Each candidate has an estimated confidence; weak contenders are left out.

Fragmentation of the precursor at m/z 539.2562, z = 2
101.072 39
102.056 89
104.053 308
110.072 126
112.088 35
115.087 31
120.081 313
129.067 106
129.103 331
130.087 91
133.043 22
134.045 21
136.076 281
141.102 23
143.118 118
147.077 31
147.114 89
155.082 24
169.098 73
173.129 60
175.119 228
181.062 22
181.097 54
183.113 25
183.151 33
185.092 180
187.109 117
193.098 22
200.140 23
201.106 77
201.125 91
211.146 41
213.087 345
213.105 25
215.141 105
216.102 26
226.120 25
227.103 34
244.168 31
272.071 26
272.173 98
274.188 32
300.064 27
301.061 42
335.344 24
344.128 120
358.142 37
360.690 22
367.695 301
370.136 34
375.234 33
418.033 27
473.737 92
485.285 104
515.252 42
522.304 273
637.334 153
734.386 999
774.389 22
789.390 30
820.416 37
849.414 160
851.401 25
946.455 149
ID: MPDPDFTVR, probability 99%
Modifications: none
Molecular formula: C47H72N12O15S
Theoretical neutral mass: 1076.4961 Da
Precursor error: +1.6 ppm
Intensity explained: 58%
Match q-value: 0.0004
Source protein: Lysine-specific demethylase 2B (KDM2B, Q8NHM5)
Residues whose order the peaks leave open: none
Labelled peaks: 175.119 = y1, 274.188 = y2, 375.234 = y3, 522.304 = y4, 637.334 = y5, 734.386 = y6, 367.695 = y6^2+, 849.414 = y7, 473.737 = y8^2+, 344.128 = b3, 201.106 = a2, 173.129 = internal TV-28, 183.113 = internal TV-18, 185.092 = internal PD-28, 201.125 = internal TV, 213.087 = internal PD, 104.053 = immonium M, 112.088 = immonium R-17, 120.081 = immonium F

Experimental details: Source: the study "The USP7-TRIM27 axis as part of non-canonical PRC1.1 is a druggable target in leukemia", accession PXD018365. The material is from Homo sapiens. The sample: strain: K562; genotype: expressing GFP-RING1B; treatment: vehicle (DMSO); extract: GFP-Trap pull-down. Digested with trypsin. The mass spectrometer used was Q Exactive, with HCD as the fragmentation method.